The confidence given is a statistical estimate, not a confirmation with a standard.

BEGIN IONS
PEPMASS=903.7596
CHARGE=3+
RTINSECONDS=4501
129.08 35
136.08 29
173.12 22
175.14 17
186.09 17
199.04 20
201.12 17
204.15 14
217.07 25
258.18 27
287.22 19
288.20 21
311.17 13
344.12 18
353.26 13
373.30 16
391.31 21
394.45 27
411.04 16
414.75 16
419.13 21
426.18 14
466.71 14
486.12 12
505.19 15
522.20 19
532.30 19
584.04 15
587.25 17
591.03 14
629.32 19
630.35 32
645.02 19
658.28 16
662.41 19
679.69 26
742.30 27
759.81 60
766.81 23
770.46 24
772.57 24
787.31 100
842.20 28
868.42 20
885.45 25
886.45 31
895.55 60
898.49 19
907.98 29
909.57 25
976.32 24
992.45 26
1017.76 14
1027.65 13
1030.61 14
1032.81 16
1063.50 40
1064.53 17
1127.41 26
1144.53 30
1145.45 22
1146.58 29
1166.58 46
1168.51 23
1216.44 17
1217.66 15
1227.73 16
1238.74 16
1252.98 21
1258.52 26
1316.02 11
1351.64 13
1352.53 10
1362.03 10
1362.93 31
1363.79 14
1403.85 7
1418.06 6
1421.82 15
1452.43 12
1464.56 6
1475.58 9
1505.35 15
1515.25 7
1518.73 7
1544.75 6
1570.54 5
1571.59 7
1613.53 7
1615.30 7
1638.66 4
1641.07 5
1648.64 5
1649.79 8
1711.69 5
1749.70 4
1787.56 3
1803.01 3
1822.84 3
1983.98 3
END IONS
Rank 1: AYHEQLSVSEITNACFEPANQMVK [high, 90%]
Modifications: none | Calculated monoisotopic mass: 2708.2574 Da | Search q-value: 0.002 | Neutral mass: 2708.257 Da | Order taken from the database: A1-L6, S7-E10, I11-T12, N13-A14, F16-E17, P18-N20, Q21-K24
Peak identities: 129.08 = y1-H2O, 136.08 = imm Y, 217.07 = b2-H2O, 344.12 = a3, 394.45 = y7²⁺, 505.19 = y4, 532.30 = y9²⁺, 584.04 = y10²⁺, 629.32 = b5 or b11²⁺, 679.69 = b12²⁺, 742.30 = b6, 770.46 = y7-NH3, 772.57 = b14²⁺, 787.31 = y7, 1063.50 = y9, 1064.53 = y9 M+1, 1127.41 = b10-NH3, 1144.53 = b10, 1145.45 = b10 M+1, 1166.58 = y10, 1351.64 = y12, 1352.53 = y12 M+1

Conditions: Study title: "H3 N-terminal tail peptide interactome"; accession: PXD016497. The analysed material came from Xenopus laevis. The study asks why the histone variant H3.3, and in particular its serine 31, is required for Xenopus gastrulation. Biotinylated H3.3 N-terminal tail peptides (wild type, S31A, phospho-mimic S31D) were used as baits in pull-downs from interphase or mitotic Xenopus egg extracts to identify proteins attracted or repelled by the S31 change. Sample conditions: material: egg extract; extract: biotinylated H3.3 N-terminal tail peptide pull-down, streptavidin beads. Enzyme used for proteolysis: trypsin. For these measurements the instrument was Orbitrap Fusion and fragmentation was done by HCD. Expect fragment mass errors of up to 0.5 m/z.